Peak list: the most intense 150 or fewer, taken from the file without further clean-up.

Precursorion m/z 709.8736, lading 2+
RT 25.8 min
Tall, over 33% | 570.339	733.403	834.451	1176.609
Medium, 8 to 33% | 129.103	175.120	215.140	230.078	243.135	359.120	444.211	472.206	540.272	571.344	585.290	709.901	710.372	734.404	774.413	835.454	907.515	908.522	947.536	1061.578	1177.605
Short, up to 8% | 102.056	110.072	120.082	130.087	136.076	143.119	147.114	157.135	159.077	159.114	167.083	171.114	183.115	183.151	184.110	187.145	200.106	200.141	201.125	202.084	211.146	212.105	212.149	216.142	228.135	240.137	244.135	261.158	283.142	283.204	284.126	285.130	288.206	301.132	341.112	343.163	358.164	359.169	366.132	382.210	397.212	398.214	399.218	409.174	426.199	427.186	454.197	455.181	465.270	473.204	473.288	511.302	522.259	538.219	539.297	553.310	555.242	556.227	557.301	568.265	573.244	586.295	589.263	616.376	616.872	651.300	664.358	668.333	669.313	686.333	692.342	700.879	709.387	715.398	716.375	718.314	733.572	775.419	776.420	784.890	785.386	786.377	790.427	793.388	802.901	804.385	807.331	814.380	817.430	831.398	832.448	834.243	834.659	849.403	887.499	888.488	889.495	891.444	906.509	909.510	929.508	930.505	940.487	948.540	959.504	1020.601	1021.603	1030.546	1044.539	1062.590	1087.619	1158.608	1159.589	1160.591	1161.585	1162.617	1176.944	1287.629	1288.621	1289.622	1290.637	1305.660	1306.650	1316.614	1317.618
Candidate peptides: {"IEDNLTYPGQIR": 0.99}
Mods: none | Formula: C62H99N17O21 | Theoretical neutral mass: 1417.7201 Da | Mass error: +8.8 ppm | Explained intensity: 65% | Bond coverage: 10 of 11 | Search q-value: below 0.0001 | Order not fixed by the main ion series: G9-Q10
Fragment matches:
570.339 y5
834.451 y7
733.403 y6
1176.609 y10
835.454 y7+i
215.140 a2
243.135 b2
947.536 y8
1061.578 y9
571.344 y5+i
472.206 b4
734.404 y6+i
1177.605 y10+i
359.120 internal EDN
444.211 a4
175.120 y1
585.290 b5
230.078 internal DN
553.310 y5-NH3
1305.660 y11
1159.589 y10-NH3
358.164 b3
948.540 y8+i
1062.590 y9+i
136.076 immonium Y
455.181 b4-NH3
669.313 b6-NH3
341.112 internal EDN-H2O
473.288 y4
1288.621 y11-NH3
1160.591 y10-NH3+i
288.206 y2
668.333 b6-H2O
454.197 b4-H2O
200.141 internal NL-CO
228.135 internal NL
568.265 b5-NH3
343.163 internal DNL
1289.622 y11-NH3+i
716.375 y6-NH3
686.333 b6
831.398 b7-H2O
283.142 internal PGQ
1287.629 y11-H2O
817.430 y7-NH3
586.295 b5+i
102.056 immonium E
1158.608 y10-H2O
849.403 b7
1161.585 y10-NH3+2i
216.142 a2+i
202.084 internal DN-CO
465.270 y8-H2O²⁺
359.169 b3+i

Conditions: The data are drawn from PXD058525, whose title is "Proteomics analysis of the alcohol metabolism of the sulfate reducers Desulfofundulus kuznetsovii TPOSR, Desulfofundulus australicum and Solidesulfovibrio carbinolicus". Experimental condition: material: cells; genotype: wild type; treatment: electron donor: methanol; dose: 20 mM; medium: sulfate basal medium with cobalt and vitamin B12; time: mid-exponential phase. The protease here was trypsin. Recorded with HCD fragmentation (instrument: Orbitrap Exploris 480).